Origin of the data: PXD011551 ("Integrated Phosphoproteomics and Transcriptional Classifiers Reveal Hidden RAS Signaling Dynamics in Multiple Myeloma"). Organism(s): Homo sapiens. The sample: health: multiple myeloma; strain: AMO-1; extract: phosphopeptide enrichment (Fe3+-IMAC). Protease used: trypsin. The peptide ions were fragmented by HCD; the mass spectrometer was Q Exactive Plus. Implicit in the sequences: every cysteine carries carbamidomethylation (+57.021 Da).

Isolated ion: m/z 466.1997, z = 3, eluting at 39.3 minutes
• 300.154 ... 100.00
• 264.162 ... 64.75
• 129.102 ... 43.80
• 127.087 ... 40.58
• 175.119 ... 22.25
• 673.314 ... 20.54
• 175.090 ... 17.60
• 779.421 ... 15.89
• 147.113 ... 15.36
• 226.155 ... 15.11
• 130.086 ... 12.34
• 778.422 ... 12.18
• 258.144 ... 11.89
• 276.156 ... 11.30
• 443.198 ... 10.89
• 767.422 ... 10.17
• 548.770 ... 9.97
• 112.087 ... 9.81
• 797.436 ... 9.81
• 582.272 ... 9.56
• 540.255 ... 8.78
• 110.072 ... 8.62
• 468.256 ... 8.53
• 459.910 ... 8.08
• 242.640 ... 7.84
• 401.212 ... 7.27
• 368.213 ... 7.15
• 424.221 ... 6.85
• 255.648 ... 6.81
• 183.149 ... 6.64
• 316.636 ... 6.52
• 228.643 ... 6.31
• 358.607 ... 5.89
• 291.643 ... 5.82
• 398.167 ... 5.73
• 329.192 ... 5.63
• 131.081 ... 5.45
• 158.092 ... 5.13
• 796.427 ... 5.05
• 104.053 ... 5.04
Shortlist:
* AMDT[Phospho]PKPAGGDEK: 90%
Mods: phosphorylation on T4 | Chemical formula: C54H90N15O24PS | Error: +2.2 ppm | Protein: Proliferation marker protein Ki-67 (MKI67, P46013) | Order not fixed by the main ion series: A1-P5, P7-D11
Matched peaks: 104.053: imm. M, 129.102: y_1-H2O, 130.086: y_1-NH3, 147.113: y_1, 175.090: a_2, 258.144: y_2-H2O, 276.156: y_2, 401.212: y_8^2, 548.770: y_11-H3PO4^2, 673.314: y_7